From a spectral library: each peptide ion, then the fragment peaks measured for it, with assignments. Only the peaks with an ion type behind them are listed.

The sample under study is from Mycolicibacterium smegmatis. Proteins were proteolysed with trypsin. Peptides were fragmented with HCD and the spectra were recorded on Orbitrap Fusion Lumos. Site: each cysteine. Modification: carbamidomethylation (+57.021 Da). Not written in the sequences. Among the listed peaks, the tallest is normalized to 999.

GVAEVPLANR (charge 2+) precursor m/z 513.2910
1. {129.10, 292} a2
2. {157.10, 106} b2
3. {175.12, 67} y1
4. {201.09, 242} AE internal
5. {211.14, 47} PL internal
6. {228.13, 151} b3
7. {285.67, 102} y5 2+
8. {300.15, 61} VAE internal
9. {329.18, 53} a4
10. {357.18, 151} b4
11. {473.28, 55} y4
12. {570.33, 999} y5
13. {669.40, 147} y6
14. {798.44, 140} y7
15. {869.48, 141} y8
Probability correct: 0.99

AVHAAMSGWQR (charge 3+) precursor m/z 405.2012
1. {143.12, 999} a2
2. {159.09, 529} Imm-W
3. {175.12, 766} y1
4. {286.15, 239} y2-NH3
5. {303.18, 571} y2
6. {308.17, 261} b3
7. {379.21, 348} b4
8. {450.24, 473} b5
9. {489.25, 454} y3
10. {546.28, 631} y4
11. {633.31, 503} y5
12. {707.32, 103} b8-H2O
Probability correct: 0.99

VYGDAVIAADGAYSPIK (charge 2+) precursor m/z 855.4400
1. {147.11, 166} y1
2. {235.14, 397} a2
3. {244.09, 94} GDA internal
4. {263.14, 157} b2
5. {320.16, 97} b3
6. {336.12, 190} YGD internal
7. {343.16, 207} GDAV internal
8. {357.25, 395} y3
9. {407.15, 154} YGDA internal
10. {435.19, 109} b4
11. {444.28, 257} y4
12. {478.23, 258} a5
13. {506.22, 404} b5
14. {577.30, 89} a6
15. {605.29, 170} b6
16. {607.34, 175} y5
17. {735.40, 258} y7
18. {850.43, 158} y8
19. {921.46, 483} y9
20. {992.50, 809} y10
21. {1105.58, 999} y11
22. {1204.65, 229} y12
23. {1275.70, 133} y13
Probability correct: 0.99